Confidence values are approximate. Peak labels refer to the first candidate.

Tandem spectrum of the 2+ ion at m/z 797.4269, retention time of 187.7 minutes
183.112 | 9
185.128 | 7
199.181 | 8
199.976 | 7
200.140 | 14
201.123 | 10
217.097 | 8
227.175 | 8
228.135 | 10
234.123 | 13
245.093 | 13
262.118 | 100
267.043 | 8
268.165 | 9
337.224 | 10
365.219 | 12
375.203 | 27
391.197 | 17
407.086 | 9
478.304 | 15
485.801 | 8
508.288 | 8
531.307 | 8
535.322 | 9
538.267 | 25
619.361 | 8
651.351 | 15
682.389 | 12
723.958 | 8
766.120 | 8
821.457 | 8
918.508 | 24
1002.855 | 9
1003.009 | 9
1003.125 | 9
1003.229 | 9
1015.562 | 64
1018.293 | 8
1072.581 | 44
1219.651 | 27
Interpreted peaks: 391.197 y3+, 538.267 y4+, 651.351 y5+, 821.457 y7+, 918.508 y8+, 1015.562 y9+, 508.288 y9++, 1072.581 y10+, 1219.651 y11+, 262.118 b2+, 375.203 b3+, 245.093 b2-NH3+, 234.123 a2+, 199.181 int II-CO, 200.140 int NL-CO, 227.175 int II, 228.135 int NL, 268.165 int PGI, 365.219 int PPGI, 478.304 int PPGII
ID: FNLFGPPGIIFFD[-18.0106]K 0.90
Mods: dehydration on D13 | Elemental formula: C82H112N16O17 | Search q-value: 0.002 | From protein: Thiol:disulfide interchange protein DsbD (dsbD, Q8KDH5) | Residues: 568-581 | Protein's organism: Chlorobaculum tepidum | Neutral mass: 1592.839 Da

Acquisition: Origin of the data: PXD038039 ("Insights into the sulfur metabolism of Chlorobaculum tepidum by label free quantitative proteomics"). This one is from Chlorobaculum tepidum TLS. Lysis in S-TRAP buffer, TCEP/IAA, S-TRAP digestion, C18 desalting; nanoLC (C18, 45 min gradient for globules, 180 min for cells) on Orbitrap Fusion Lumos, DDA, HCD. Recorded for this sample: material: whole cell lysate; time: 40 hours post incubation. Protein cleavage by trypsin. Dissociation method: HCD.